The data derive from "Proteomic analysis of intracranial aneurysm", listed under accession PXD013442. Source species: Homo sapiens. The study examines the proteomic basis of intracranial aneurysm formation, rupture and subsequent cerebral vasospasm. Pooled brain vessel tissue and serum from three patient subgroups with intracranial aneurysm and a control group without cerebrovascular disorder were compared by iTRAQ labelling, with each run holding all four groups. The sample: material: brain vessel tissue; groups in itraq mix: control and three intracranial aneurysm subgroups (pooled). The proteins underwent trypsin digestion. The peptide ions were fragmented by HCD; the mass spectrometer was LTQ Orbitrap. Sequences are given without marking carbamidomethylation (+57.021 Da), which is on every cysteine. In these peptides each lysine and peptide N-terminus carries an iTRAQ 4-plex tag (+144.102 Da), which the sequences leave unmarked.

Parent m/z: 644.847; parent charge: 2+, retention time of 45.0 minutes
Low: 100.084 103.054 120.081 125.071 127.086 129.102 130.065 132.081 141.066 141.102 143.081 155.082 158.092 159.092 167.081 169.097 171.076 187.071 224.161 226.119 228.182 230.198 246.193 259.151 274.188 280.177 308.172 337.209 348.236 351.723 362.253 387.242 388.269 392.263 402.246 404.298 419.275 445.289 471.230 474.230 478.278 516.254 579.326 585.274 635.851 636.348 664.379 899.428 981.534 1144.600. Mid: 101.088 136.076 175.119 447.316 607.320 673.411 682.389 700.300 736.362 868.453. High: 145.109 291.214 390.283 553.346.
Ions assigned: [(136.076, "imm. Y"), (145.109, "intact tag"), (187.071, "int GE"), (274.188, "y1-NH3"), (280.177, "a1"), (291.214, "y1"), (308.172, "b1"), (390.283, "y2"), (478.278, "b3"), (553.346, "y3"), (579.326, "a4"), (607.320, "b4"), (635.851, "prec-H2O²⁺"), (636.348, "prec-H2O²⁺ iso1"), (664.379, "y4-H2O"), (682.389, "y4"), (736.362, "b5"), (868.453, "y6"), (899.428, "b6"), (981.534, "y7")]
Possible sequences:
1. YLGEEYVK (90%)
Share of listed intensity explained: 59%; Bonds covered: 7 of 7; Source protein: Serotransferrin (TF, P02787); Location: 669-676; Protein's organism: Homo sapiens; Precursor neutral mass: 1287.679 Da